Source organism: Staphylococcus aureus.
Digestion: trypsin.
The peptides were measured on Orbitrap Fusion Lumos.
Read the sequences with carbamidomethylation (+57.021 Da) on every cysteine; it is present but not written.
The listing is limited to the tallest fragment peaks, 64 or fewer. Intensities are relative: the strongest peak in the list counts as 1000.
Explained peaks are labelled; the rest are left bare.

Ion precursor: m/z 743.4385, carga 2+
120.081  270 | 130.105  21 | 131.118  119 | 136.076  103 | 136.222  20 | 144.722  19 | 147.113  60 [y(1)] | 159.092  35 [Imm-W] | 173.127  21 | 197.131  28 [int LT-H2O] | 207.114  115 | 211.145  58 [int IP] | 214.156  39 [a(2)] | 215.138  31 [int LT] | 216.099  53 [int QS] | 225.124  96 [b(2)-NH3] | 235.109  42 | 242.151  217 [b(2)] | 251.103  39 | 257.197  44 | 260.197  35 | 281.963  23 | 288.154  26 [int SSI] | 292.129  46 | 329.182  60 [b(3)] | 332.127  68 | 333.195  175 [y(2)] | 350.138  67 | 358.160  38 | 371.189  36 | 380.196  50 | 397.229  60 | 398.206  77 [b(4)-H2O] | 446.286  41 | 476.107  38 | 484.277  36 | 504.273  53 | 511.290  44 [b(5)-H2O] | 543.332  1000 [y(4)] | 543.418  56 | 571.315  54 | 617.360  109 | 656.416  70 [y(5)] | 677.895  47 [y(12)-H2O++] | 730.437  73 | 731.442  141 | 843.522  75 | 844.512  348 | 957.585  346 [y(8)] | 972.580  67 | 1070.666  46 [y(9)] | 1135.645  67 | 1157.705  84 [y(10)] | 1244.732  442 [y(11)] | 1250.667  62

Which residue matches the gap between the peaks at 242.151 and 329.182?
Gap: 87.031 | Match: serine (S) | Residue mass: 87.032

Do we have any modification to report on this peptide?
None.

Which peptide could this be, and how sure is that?
- IQSSILTSIPLWK	99%

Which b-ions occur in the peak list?
b2 and b3.